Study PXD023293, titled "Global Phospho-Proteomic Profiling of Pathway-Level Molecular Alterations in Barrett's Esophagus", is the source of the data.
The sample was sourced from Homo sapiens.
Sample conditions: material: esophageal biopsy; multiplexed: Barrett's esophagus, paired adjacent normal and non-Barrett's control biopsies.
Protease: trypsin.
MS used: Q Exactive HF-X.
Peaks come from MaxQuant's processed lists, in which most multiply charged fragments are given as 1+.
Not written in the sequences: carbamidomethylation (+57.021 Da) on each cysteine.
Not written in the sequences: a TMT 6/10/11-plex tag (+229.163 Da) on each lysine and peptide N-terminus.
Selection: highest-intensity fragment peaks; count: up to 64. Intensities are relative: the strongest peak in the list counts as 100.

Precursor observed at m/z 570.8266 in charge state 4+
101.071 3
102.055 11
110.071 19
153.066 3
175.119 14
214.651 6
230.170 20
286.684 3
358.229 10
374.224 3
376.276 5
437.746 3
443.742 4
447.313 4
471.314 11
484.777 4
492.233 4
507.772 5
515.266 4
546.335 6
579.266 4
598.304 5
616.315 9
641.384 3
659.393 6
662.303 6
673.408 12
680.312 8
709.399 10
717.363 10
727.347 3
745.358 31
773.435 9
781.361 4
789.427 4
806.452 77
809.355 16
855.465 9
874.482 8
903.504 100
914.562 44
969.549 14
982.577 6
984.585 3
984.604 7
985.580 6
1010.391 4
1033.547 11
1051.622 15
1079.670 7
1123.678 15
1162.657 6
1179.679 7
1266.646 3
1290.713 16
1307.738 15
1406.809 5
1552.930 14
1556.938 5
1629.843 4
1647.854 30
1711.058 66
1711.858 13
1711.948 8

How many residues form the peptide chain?
16 residues in total.

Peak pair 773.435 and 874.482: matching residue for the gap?
Subtraction gives 101.047, which matches the residue mass of threonine (T) (101.048).

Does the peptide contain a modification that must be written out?
Negative.

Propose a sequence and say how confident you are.
1) QLTSNTVQQHPSTPKR, 99%

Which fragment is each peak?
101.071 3 immonium Q
102.055 11 unknown
110.071 19 immonium H
153.066 3 unknown
175.119 14 y1+
214.651 6 unknown
230.170 20 whole tag
286.684 3 unknown
358.229 10 b1+
374.224 3 unknown
376.276 5 unknown
437.746 3 unknown
443.742 4 unknown
447.313 4 unknown
471.314 11 b2+
484.777 4 unknown
492.233 4 unknown
507.772 5 unknown
515.266 4 unknown
546.335 6 unknown
579.266 4 unknown
598.304 5 unknown
616.315 9 unknown
641.384 3 b4-H2O+
659.393 6 b4+
662.303 6 unknown
673.408 12 unknown
680.312 8 unknown
709.399 10 unknown
717.363 10 unknown
727.347 3 unknown
745.358 31 unknown
773.435 9 b5+
781.361 4 unknown
789.427 4 unknown
806.452 77 unknown
809.355 16 unknown
855.465 9 unknown
874.482 8 b6+
903.504 100 unknown
914.562 44 y6+
969.549 14 unknown
982.577 6 unknown
984.585 3 unknown
984.604 7 unknown
985.580 6 unknown
1010.391 4 unknown
1033.547 11 unknown
1051.622 15 y7+
1079.670 7 unknown
1123.678 15 unknown
1162.657 6 y8-NH3+
1179.679 7 y8+
1266.646 3 unknown
1290.713 16 y9-NH3+
1307.738 15 y9+
1406.809 5 y10+
1552.930 14 unknown
1556.938 5 unknown
1629.843 4 unknown
1647.854 30 unknown
1711.058 66 unknown
1711.858 13 unknown
1711.948 8 unknown

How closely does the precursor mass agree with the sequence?
Compared with the calculated m/z (570.8261), the error amounts to +0.9 ppm.

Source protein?
Nuclear factor of activated T-cells 5 (NFAT5, O94916), residues 123 to 138.

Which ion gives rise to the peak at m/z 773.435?
The ion at m/z 773.435 is b5+, corresponding to the first 5 residues (QLTSN), charge 1+.

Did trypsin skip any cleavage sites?
It contains 1, located after K15.